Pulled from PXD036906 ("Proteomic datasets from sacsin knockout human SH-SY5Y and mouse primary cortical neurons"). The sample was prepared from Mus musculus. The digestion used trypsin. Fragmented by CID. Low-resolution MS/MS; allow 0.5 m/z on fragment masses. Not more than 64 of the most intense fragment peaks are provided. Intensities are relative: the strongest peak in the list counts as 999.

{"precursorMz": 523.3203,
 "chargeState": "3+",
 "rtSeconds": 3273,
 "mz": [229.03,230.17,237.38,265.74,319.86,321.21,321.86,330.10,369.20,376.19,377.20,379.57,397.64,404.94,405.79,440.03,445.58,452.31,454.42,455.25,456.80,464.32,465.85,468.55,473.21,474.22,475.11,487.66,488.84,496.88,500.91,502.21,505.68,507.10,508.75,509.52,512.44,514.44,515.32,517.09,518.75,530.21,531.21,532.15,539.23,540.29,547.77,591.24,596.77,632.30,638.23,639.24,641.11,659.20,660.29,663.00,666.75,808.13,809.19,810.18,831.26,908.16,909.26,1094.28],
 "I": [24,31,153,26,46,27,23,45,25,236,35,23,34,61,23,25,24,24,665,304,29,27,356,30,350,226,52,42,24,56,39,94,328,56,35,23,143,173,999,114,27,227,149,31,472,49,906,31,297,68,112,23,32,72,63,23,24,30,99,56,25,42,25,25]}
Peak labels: 376.19 is y(1) | 539.23 is y(2) | 638.23 is y(3) | 397.64 is y(5)++ | 831.26 is b(7) | 465.85 is b(8)++ | 515.32 is b(9)++ | 596.77 is b(10)++ | 377.20 is y(1) iso1 | 639.24 is y(3) iso1
Top hit: (tmt)-TGTTIAGVVYK(tmt) 0.90
Elemental formula: C66[13C]8H124N14[15N]2O20
Mass error: +0.2 ppm
Explained intensity: 33%
Bond coverage: 5 of 10
Organism: Mus musculus
Observed mass: 1566.939 Da
Order not shown by the fragments: T1-A6